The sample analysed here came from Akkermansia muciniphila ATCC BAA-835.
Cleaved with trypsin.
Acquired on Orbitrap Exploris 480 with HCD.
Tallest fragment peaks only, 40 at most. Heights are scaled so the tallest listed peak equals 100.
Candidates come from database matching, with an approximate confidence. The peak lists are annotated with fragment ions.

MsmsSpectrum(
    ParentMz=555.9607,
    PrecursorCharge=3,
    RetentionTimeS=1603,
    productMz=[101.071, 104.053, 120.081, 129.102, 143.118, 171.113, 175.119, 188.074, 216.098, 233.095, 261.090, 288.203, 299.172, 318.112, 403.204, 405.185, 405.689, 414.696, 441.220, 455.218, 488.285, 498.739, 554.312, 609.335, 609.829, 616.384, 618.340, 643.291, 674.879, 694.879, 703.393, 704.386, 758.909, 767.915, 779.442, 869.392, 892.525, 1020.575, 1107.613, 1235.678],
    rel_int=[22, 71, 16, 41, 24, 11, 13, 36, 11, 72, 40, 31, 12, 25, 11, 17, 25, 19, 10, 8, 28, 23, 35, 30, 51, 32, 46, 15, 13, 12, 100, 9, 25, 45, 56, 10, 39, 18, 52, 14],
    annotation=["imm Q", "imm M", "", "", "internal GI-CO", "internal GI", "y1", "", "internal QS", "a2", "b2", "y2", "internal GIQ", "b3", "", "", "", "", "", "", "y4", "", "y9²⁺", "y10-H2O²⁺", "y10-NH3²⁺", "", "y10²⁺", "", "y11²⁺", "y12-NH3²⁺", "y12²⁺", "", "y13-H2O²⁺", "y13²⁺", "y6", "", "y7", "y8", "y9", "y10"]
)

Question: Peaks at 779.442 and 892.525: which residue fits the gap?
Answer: The step is 113.083; leucine or isoleucine (L/I) has residue mass 113.084 and matches it.

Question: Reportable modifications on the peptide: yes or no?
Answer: No, none.

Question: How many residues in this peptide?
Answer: It contains 14 residues.

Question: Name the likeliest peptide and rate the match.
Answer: MEGIQSQLYKAELR [firm, 99%]